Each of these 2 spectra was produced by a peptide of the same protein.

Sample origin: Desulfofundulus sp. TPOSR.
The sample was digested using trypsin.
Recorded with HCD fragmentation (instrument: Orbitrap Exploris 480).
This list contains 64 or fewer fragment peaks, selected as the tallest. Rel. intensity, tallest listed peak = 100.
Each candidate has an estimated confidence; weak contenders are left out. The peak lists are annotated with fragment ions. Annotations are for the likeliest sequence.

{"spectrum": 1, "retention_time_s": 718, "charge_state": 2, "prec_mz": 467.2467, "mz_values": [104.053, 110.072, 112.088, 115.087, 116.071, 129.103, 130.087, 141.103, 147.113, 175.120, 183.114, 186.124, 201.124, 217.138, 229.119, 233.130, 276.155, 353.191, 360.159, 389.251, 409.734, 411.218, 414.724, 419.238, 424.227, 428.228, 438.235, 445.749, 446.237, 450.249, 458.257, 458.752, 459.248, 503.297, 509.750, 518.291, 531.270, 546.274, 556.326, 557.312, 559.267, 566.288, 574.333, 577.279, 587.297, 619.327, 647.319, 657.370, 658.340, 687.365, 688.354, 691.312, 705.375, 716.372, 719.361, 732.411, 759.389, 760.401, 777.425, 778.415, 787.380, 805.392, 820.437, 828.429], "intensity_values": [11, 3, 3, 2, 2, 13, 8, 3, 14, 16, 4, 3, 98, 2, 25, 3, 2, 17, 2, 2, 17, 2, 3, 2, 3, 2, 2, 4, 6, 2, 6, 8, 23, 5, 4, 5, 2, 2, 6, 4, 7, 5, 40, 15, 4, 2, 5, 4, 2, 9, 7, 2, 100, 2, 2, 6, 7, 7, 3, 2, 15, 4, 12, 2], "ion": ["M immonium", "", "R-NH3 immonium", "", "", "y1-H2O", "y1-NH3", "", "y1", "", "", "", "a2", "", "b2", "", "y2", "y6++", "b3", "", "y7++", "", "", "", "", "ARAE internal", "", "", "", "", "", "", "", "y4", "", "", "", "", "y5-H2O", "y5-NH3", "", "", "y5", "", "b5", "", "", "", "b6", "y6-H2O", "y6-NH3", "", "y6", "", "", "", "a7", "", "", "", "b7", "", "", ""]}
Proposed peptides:
1) DLMARAEK, 0.99

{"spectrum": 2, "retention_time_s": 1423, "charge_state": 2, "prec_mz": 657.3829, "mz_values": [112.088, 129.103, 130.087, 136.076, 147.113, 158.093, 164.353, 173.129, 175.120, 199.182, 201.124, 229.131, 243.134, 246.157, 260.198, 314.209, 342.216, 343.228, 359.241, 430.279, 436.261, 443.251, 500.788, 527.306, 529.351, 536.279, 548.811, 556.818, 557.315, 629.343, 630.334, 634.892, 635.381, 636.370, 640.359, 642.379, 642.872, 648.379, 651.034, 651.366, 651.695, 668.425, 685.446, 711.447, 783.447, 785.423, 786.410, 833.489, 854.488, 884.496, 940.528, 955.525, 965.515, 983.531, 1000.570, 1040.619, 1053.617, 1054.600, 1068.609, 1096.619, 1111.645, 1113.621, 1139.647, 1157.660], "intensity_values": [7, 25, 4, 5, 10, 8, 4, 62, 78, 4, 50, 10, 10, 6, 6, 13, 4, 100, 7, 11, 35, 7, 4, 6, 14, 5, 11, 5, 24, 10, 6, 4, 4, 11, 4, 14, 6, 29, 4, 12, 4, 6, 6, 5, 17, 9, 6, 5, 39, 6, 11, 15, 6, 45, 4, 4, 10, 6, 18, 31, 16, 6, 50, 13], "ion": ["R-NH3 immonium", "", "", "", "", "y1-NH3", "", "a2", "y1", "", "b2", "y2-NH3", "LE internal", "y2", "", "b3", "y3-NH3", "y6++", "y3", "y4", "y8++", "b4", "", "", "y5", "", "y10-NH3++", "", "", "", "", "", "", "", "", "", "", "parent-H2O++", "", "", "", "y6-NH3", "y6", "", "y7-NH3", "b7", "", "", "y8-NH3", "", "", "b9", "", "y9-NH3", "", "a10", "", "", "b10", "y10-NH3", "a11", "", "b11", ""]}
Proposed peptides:
1) SLLEADRVALAR, 0.99

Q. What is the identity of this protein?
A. Phosphoglycerate kinase (pgk, A0A1M6C497, Desulfofundulus thermosubterraneus).

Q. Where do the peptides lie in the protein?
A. SLLEADRVALAR (236-247), DLMARAEK (248-255).

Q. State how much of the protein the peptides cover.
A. Covered: 20 of 395 residues = 5%.